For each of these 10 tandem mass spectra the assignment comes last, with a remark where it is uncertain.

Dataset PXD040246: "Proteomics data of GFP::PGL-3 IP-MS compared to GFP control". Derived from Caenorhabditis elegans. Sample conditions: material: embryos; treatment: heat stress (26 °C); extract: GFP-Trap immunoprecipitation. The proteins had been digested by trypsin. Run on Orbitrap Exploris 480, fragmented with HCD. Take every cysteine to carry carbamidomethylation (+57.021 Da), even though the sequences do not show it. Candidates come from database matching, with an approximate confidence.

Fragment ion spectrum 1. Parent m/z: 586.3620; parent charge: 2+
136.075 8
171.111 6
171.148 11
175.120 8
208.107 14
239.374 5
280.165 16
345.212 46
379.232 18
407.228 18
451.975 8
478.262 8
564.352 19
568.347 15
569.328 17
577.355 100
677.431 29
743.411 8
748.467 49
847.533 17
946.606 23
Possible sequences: {"QPVVALYLLR": "99%"}
Fragment annotation: 136.075 [immonium Y], 171.111 [internal-VA], 175.120 [y(1)], 208.107 [b(2)-H2O], 407.228 [b(4)-NH3], 478.262 [b(5)-NH3], 564.352 [y(4)], 577.355 [prec-H2O++], 677.431 [y(5)], 748.467 [y(6)], 847.533 [y(7)], 946.606 [y(8)]

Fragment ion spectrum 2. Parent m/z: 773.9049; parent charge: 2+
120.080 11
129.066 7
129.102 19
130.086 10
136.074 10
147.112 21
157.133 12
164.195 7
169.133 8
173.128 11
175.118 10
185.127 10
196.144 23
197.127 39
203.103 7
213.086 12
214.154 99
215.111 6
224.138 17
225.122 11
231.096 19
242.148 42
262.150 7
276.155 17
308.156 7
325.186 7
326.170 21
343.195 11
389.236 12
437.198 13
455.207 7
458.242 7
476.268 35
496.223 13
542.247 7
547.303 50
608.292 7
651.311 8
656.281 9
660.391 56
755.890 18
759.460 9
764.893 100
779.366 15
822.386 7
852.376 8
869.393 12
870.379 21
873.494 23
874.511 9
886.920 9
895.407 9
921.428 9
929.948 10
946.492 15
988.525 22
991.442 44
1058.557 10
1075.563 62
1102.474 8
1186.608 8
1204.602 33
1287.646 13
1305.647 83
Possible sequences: {"QLTESDNVIASLEK": "99%"}
Fragment annotation: 129.102 [y(1)-H2O], 130.086 [y(1)-NH3], 147.112 [y(1)], 157.133 [internal-IA-CO], 185.127 [internal-IA], 203.103 [internal-TE-CO], 213.086 [internal-TE-H2O], 214.154 [a(2)], 224.138 [b(2)-H2O], 225.122 [b(2)-NH3], 231.096 [internal-TE], 242.148 [b(2)], 276.155 [y(2)], 325.186 [b(3)-H2O], 326.170 [b(3)-NH3], 343.195 [b(3)], 389.236 [y(3)], 455.207 [b(4)-NH3], 476.268 [y(4)], 542.247 [b(5)-NH3], 547.303 [y(5)], 656.281 [b(6)-H2O], 660.391 [y(6)], 759.460 [y(7)], 764.893 [prec-H2O++], 869.393 [b(8)-H2O], 870.379 [b(8)-NH3], 873.494 [y(8)], 988.525 [y(9)], 1075.563 [y(10)], 1186.608 [y(11)-H2O], 1204.602 [y(11)], 1287.646 [y(12)-H2O], 1305.647 [y(12)]

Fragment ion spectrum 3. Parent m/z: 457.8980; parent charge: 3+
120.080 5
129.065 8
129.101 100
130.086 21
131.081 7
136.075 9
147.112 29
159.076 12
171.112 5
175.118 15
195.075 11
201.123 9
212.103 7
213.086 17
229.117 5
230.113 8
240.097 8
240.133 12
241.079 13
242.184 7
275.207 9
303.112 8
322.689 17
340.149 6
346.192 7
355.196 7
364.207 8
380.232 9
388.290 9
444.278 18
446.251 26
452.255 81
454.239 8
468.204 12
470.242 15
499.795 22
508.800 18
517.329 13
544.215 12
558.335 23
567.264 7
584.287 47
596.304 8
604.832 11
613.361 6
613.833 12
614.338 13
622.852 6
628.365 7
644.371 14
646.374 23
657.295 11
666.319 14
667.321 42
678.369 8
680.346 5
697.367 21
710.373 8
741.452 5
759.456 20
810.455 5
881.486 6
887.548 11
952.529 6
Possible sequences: {"TGTCAALINGTHR": "99%"}
Fragment annotation: 131.081 [a(2)], 159.076 [b(2)], 175.118 [y(1)], 470.242 [y(4)], 544.215 [b(6)-H2O], 567.264 [y(5)-NH3], 584.287 [y(5)], 657.295 [b(7)-H2O], 680.346 [y(6)-NH3], 697.367 [y(6)], 810.455 [y(7)], 881.486 [y(8)], 952.529 [y(9)]

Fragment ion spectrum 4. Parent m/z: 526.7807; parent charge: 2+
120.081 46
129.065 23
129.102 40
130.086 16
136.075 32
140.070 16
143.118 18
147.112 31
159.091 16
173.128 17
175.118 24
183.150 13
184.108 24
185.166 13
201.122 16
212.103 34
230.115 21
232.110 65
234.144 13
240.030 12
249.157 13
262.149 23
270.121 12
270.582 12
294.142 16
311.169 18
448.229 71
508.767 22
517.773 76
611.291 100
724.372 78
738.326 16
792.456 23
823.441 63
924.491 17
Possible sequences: {"QTVLYWSR": "99%"}
Fragment annotation: 136.075 [immonium Y], 159.091 [immonium W], 173.128 [internal-TV-CO], 175.118 [y(1)], 201.122 [internal-TV], 212.103 [b(2)-H2O], 230.115 [b(2)], 262.149 [y(2)], 311.169 [b(3)-H2O], 448.229 [y(3)], 517.773 [prec-H2O++], 611.291 [y(4)], 724.372 [y(5)], 823.441 [y(6)], 924.491 [y(7)]

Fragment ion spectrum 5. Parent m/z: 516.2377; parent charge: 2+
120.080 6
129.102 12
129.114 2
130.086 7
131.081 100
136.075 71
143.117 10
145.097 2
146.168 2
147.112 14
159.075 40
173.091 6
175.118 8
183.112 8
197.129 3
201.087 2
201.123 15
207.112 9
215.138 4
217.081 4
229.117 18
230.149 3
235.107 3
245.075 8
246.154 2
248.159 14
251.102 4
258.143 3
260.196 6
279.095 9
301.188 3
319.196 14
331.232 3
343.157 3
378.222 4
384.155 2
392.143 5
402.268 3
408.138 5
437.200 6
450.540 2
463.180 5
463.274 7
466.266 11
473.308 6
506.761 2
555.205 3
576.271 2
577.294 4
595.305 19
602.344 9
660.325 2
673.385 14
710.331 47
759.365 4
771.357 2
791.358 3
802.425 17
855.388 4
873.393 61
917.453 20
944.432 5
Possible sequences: {"SAYDEFATK": "99%"}
Fragment annotation: 120.080 [immonium F], 129.102 [y(1)-H2O], 130.086 [y(1)-NH3], 131.081 [a(2)], 136.075 [immonium Y], 145.097 [internal-AT-CO], 147.112 [y(1)], 159.075 [b(2)], 173.091 [internal-AT], 207.112 [internal-AY-CO], 217.081 [internal-DE-CO], 230.149 [y(2)-H2O], 235.107 [internal-AY], 245.075 [internal-DE], 248.159 [y(2)], 251.102 [internal-YD-CO], 279.095 [internal-YD], 301.188 [y(3)-H2O], 319.196 [y(3)], 392.143 [internal-DEF], 408.138 [internal-YDE], 437.200 [y(7)++], 463.180 [internal-DEFA], 466.266 [y(4)], 555.205 [internal-YDEF], 577.294 [y(5)-H2O], 595.305 [y(5)], 710.331 [y(6)], 855.388 [y(7)-H2O], 873.393 [y(7)], 944.432 [y(8)]

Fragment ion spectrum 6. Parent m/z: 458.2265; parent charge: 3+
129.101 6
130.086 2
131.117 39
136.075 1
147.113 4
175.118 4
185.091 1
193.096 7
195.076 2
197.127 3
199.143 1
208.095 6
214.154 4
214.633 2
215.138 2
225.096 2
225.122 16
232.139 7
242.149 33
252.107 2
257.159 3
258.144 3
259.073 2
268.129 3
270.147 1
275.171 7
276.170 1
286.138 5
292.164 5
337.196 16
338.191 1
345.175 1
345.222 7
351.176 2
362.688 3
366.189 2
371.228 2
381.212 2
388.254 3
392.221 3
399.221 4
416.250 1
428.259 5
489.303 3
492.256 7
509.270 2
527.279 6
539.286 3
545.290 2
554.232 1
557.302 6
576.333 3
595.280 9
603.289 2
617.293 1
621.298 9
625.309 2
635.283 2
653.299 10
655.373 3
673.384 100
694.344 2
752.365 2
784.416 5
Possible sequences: {"VNHSTGGVEM(+15.99)LGR": "90%"}
Fragment annotation: 175.118 [y(1)], 232.139 [y(2)], 345.222 [y(3)], 351.176 [b(3)], 428.259 [y(4)-CH4SO], 492.256 [y(4)], 557.302 [y(5)-CH4SO], 603.289 [y(5)-H2O], 621.298 [y(5)], 635.283 [b(7)-H2O], 653.299 [b(7)], 752.365 [b(8)]

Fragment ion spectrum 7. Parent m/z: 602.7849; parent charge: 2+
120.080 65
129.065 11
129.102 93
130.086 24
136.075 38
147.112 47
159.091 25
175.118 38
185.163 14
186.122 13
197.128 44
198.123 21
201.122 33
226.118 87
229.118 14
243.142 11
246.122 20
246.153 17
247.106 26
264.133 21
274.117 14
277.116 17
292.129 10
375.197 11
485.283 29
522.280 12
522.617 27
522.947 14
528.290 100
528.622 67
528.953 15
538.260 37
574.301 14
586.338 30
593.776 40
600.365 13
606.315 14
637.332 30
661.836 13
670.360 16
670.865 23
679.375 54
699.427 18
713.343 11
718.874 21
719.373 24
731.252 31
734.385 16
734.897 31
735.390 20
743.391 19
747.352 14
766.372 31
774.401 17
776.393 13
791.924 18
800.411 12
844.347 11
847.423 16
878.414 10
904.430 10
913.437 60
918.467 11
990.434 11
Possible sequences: {"QYFEVYEAR": "99%"}
Fragment annotation: 120.080 [immonium F], 136.075 [immonium Y], 175.118 [y(1)], 246.153 [y(2)], 264.133 [a(2)], 274.117 [b(2)-H2O], 292.129 [b(2)], 375.197 [y(3)], 538.260 [y(4)], 593.776 [prec-H2O++], 637.332 [y(5)], 766.372 [y(6)], 913.437 [y(7)]

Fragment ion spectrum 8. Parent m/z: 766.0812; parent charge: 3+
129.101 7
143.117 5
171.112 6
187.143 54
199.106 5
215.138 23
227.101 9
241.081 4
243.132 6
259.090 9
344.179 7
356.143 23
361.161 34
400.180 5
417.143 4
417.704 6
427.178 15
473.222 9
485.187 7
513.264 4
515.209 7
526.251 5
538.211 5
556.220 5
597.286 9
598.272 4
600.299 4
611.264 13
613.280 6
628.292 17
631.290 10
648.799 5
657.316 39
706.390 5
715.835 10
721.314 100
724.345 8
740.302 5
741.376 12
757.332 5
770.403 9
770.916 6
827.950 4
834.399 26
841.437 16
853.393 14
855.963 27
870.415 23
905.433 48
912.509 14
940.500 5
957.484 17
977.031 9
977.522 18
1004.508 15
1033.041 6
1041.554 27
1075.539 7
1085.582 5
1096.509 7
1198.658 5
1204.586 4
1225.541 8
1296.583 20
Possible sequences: {"TLEEIGLENVLKPTKPEEEK": "99%"}
Fragment annotation: 129.101 [y(1)-H2O], 187.143 [a(2)], 215.138 [b(2)], 344.179 [b(3)], 356.143 [internal-PEE], 473.222 [b(4)], 485.187 [internal-PEEE], 613.280 [y(5)-H2O], 631.290 [y(5)], 706.390 [y(12)++], 741.376 [y(6)-H2O], 770.916 [y(13)++], 855.963 [y(15)++], 912.509 [y(16)++], 957.484 [y(8)], 977.031 [y(17)++], 1033.041 [y(18)-NH3++], 1041.554 [y(18)++], 1085.582 [y(9)], 1198.658 [y(10)]

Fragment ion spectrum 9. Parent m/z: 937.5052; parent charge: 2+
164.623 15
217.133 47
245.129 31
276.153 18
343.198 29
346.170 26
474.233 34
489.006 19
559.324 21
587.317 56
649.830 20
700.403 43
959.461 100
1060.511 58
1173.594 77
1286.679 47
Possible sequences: not identified

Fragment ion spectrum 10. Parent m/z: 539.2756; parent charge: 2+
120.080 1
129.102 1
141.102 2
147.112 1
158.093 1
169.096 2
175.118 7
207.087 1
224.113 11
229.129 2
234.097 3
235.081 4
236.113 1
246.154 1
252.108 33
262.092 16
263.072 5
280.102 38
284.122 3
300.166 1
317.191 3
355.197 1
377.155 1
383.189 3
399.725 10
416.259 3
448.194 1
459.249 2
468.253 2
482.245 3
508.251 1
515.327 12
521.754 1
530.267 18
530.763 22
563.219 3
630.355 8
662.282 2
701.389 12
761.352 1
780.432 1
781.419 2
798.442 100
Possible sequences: no reliable match